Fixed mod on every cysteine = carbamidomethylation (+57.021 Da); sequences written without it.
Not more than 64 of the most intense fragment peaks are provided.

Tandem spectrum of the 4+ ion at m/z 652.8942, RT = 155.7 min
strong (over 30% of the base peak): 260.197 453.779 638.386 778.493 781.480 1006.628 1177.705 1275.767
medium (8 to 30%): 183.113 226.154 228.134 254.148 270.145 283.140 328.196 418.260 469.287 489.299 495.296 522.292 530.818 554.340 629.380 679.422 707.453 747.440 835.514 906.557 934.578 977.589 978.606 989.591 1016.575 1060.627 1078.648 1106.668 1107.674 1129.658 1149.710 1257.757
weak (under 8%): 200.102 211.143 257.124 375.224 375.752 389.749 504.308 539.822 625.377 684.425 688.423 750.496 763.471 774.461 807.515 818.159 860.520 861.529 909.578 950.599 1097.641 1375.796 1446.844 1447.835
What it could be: {"GVAGALRPLVQATVPATPKPPVLDLK": 0.99}
PTMs: none
Calculated monoisotopic mass: 2607.5476 Da
Annotated peaks: 260.197 (y2); 375.224 (y3); 684.425 (y6); 781.480 (y7); 909.578 (y8); 1006.628 (y9); 1107.674 (y10); 554.340 (y10^2); 1275.767 (y12); 638.386 (y12^2); 818.159 (y24^3); 228.134 (b3); 625.377 (b7); 835.514 (b9); 418.260 (b9^2); 934.578 (b10); 763.471 (y7-H2O); 1257.757 (y12-H2O); 629.380 (y12-H2O^2); 807.515 (a9); 200.102 (int(QA)); 211.143 (int(PL)); 226.154 (int(PK)); 270.145 (int(PAT)); 522.292 (int(PPVLD))

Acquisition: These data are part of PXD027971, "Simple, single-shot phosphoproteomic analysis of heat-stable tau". The study's record names Macaca mulatta and Rattus norvegicus. Recorded for this sample: material: dorsolateral prefrontal cortex; time: 25.3 years of age; age group: aged; extract: heat-stable fraction, total lysate (unenriched). Digestion: trypsin. The data come from Q Exactive.